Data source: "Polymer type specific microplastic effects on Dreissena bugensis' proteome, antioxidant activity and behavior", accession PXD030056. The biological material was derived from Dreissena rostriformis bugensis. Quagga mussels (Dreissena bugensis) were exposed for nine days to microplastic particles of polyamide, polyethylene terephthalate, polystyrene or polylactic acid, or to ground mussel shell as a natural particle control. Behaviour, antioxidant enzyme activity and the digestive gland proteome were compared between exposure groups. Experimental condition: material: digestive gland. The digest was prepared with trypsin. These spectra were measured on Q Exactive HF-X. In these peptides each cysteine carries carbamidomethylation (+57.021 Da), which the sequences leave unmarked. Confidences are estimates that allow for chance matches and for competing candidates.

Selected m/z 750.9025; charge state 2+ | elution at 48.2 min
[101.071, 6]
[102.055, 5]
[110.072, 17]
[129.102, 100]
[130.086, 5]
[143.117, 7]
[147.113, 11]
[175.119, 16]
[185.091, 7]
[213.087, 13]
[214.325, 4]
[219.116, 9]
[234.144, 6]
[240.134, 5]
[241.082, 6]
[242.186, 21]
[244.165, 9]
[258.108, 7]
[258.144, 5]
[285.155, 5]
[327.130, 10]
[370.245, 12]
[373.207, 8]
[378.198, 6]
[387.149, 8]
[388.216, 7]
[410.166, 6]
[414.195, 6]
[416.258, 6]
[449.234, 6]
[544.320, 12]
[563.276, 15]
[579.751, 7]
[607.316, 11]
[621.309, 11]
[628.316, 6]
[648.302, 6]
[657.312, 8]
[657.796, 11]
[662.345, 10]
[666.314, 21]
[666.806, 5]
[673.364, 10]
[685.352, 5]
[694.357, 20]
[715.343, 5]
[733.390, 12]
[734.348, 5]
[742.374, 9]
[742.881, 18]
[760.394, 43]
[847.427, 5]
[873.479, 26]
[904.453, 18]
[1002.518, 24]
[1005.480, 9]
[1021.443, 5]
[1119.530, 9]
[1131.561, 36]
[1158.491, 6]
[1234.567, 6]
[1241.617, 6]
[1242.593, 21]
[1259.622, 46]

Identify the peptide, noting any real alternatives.
IKQEEISEQQLR (very high)

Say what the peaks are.
175.119: y1, 416.258: y3, 544.320: y4, 673.364: y5, 760.394: y6, 873.479: y7, 1002.518: y8, 1131.561: y9, 1259.622: y10, 694.357: y11++, 242.186: b2, 370.245: b3, 1241.617: y10-H2O, 1242.593: y10-NH3, 621.309: y10-H2O++, 685.352: y11-H2O++, 258.108: internal-QE, 387.149: internal-QEE, 101.071: imm. Q, 102.055: imm. E